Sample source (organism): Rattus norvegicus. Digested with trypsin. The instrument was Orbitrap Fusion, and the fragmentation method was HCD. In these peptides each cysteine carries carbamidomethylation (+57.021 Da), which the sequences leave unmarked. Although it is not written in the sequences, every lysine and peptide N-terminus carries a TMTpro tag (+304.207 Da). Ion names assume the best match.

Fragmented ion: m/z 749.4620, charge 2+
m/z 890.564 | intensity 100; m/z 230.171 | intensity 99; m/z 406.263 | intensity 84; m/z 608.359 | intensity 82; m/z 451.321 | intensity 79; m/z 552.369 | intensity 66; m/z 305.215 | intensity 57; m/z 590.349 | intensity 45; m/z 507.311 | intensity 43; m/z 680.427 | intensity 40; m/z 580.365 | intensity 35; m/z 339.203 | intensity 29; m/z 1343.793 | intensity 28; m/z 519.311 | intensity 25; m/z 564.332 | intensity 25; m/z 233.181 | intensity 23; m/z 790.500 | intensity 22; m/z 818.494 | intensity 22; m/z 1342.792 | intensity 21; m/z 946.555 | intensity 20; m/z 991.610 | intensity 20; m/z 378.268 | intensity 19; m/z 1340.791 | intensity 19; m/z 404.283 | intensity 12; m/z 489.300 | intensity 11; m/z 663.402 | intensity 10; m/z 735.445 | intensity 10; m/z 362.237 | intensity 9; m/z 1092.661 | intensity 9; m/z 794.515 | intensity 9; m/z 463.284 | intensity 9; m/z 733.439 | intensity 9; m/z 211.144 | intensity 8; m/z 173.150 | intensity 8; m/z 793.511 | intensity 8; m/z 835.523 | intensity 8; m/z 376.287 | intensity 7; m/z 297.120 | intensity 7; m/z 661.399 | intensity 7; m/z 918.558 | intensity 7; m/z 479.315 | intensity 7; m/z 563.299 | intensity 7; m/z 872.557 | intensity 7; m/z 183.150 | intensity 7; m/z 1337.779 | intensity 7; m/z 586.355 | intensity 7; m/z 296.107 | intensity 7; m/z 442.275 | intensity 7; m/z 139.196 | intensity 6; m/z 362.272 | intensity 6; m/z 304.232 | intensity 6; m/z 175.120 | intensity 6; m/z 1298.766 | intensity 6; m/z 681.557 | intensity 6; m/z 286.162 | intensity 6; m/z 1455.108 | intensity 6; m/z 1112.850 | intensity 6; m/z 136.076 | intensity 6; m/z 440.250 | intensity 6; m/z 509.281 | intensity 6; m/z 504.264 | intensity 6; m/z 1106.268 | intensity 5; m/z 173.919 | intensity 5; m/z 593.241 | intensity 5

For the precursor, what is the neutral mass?
First m/z − 1.00728, then × 2: 1496.909 Da.

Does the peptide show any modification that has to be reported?
No, none.

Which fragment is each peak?
890.56 [y(5)], 406.26 [b(1)], 608.36 [b(3)], 451.32 [y(1)], 552.37 [y(2)], 305.22 [whole tag], 590.35 [b(3)-H2O], 507.31 [b(2)], 680.43 [y(3)], 580.37 [a(3)], 339.20 [int(PLQ)], 790.50 [a(5)], 818.49 [b(5)], 946.56 [b(6)], 991.61 [y(6)], 378.27 [a(1)], 489.30 [b(2)-H2O], 663.40 [y(3)-NH3], 1092.66 [y(7)], 211.14 [int(PL)], 793.51 [y(4)], 918.56 [a(6)], 479.32 [a(2)], 872.56 [y(5)-H2O], 183.15 [int(PL-CO)], 440.25 [int(TPLQ)]

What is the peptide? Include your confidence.
* TTTPLQTK (0.99)

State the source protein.
Methionine--tRNA ligase, cytoplasmic (Mars1, D3Z941), residues 359 to 366.

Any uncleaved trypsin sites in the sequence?
Missed cleavages: none.

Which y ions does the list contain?
y1, y2, y3, y4, y5, y6 and y7.

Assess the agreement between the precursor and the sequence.
Theoretical m/z = 749.4602, thus error = +2.3 ppm.